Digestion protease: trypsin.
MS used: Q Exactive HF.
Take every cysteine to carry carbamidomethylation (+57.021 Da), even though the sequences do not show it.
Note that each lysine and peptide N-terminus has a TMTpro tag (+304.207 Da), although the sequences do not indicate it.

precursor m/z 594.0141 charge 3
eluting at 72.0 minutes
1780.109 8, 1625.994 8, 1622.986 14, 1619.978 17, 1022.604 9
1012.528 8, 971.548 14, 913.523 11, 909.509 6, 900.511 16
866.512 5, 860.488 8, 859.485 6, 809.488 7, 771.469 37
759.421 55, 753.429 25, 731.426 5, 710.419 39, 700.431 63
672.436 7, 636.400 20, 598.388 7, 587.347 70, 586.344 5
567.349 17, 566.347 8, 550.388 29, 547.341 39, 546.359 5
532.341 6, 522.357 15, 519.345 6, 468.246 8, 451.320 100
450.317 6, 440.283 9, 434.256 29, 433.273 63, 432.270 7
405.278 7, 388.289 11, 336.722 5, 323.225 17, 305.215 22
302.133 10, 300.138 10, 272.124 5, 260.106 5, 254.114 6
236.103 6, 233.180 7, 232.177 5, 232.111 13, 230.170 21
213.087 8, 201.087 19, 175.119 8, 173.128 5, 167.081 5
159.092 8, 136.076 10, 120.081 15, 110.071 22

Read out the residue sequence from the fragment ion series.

For precursor m/z 594.0141 and charge 3+: neutral mass 1779.020 Da.

y ions in order from the C-terminus, measured from water plus a proton (19.018):
y1 451.320: +432.302 = K(+304.21)
y2 550.388: +99.068 = V
y3 710.419: +160.031 = C(+57.02)
y4 809.488: +99.069 = V
The gap from the last y ion to the whole peptide (MH+) is 970.54, which corresponds to residues left unassigned

The b series is read from the N-terminus and starts from a proton (1.007):
b1 433.273: +432.266 = Q with the terminal +304.21
b3 587.347: +154.074 = a gap that may be G + P (this step gives no order)
b4 700.431: +113.084 = L/I
b5 771.469: +71.038 = A
b6 900.511: +129.042 = E
b7 971.548: +71.037 = A

These steps get as far as Q<154.074>LAEAVCVK, leaving the gaps open. I and L are not distinguished.

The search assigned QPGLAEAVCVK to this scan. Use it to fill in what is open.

The gap of 154.074 is PG, calculated 154.074.
The whole peptide comes to 1779.021 Da, against 1779.020 measured.

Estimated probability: 99%
Annotated peaks: 201.087 int(AE), 232.111 int(VC-CO), 254.114 int(AEA-H2O), 260.106 int(VC), 272.124 int(AEA), 305.215 tag ion, 405.278 a1, 433.273 b1, 451.320 y1, 468.246 int(PGLAE), 550.388 y2, 587.347 b3, 672.436 a4, 700.431 b4, 710.419 y3, 771.469 b5, 809.488 y4, 900.511 b6, 971.548 b7